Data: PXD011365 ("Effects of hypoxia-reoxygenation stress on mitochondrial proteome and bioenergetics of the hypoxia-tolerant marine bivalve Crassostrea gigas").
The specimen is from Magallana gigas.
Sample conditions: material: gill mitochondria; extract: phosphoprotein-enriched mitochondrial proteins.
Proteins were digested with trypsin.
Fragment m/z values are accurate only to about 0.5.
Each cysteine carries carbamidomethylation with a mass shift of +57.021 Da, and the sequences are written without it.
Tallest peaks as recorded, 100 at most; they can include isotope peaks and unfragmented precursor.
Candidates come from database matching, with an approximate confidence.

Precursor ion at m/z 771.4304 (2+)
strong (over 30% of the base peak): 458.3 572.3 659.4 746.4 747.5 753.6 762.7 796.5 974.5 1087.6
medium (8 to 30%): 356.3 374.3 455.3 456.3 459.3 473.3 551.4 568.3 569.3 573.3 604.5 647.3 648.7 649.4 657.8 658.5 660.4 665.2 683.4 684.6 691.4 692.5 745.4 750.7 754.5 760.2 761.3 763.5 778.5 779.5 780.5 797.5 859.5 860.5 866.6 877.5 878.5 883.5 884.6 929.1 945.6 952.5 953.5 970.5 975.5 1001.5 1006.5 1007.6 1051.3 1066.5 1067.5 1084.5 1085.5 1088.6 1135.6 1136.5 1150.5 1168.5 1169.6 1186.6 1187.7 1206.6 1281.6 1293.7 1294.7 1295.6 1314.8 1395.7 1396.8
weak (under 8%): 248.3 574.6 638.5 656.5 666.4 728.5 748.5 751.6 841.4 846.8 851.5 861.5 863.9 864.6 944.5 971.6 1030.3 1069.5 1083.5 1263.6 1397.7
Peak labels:
m/z 248.3: y2
m/z 458.3: y4
m/z 572.3: y5
m/z 659.4: y6
m/z 746.4: y7
m/z 859.5: y8
m/z 974.5: y9
m/z 1087.6: y10
m/z 1186.6: y11
m/z 1314.8: y12
m/z 356.3: b3
m/z 455.3: b4
m/z 568.3: b5
m/z 683.4: b6
m/z 796.5: b7
m/z 883.5: b8
m/z 970.5: b9
m/z 1084.5: b10
m/z 1294.7: b12
m/z 1395.7: b13
m/z 728.5: y7-H2O
m/z 841.4: y8-H2O
m/z 1069.5: y10-H2O
m/z 551.4: b5-NH3
m/z 778.5: b7-H2O
m/z 779.5: b7-NH3
m/z 952.5: b9-H2O
m/z 1066.5: b10-H2O
m/z 1067.5: b10-NH3
m/z 762.7: precursor-H2O^2+
m/z 456.3: b4 13C
m/z 459.3: y4 13C
m/z 569.3: b5 13C
m/z 573.3: y5 13C
m/z 660.4: y6 13C
m/z 747.5: y7 13C
m/z 780.5: b7-NH3 13C
m/z 797.5: b7 13C
m/z 860.5: y8 13C
m/z 884.6: b8 13C
m/z 971.6: b9 13C
m/z 975.5: y9 13C
m/z 1085.5: b10 13C
m/z 1088.6: y10 13C
m/z 1187.7: y11 13C
m/z 1295.6: b12 13C
m/z 1396.8: b13 13C
Potential peptides:
1. NLQVLDISSNPLTK, probability 0.99
Error: +0.1 ppm
Share of listed intensity explained: 65%
Bonds covered: 11 of 13
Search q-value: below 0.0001